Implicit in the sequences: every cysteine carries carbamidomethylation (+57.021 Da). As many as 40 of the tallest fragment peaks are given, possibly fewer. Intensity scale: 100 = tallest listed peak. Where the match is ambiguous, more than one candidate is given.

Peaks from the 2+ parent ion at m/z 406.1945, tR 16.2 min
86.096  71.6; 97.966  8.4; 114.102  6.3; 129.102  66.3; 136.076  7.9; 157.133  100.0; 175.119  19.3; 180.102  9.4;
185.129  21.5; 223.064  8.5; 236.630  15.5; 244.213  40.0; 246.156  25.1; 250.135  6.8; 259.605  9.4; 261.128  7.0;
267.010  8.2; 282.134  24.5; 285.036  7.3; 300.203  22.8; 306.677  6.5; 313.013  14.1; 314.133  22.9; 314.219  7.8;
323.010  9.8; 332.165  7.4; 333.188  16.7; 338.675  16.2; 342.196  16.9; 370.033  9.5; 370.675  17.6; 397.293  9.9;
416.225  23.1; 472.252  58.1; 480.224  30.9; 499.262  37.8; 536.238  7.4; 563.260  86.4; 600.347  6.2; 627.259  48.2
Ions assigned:
- 175.119: y1
- 246.156: y2
- 333.188: y3
- 480.224: y4
- 627.259: y5
- 314.133: y5 2+
- 370.675: y6 2+
- 185.129: b2
- 332.165: b3
- 416.225: y4-CH4SO
- 563.260: y5-CH4SO
- 282.134: y5-CH4SO 2+
- 338.675: y6-CH4SO 2+
- 157.133: a2
- 261.128: internal-LM[Oxidation]
- 86.096: Imm-L/I
Best hit: ALM[Oxidation]M[Oxidation]SAR [almost certain, 99%]
PTMs: oxidation on M3 and oxidation on M4 | Elemental formula: C31H58N10O11S2 | Intensity explained: 57% | Cleavages seen: 6 of 6 | From protein: 60S ribosomal protein L26, putative (EHI_152570, C4LSU3) | Protein positions: 27-33 | Protein's organism: Entamoeba histolytica | Observed mass: 810.374 Da

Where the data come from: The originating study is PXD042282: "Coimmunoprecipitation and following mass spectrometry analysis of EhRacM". The sample was prepared from Entamoeba histolytica HM-1:IMSS. Recorded for this sample: strain: HM-1:IMSS; material: trophozoites; genotype: empty vector (pEhEx-HA mock); treatment: DSP crosslinking; medium: BIS medium; extract: anti-HA co-immunoprecipitation eluate. Digestion protease: trypsin. Instrument | Orbitrap Fusion Lumos.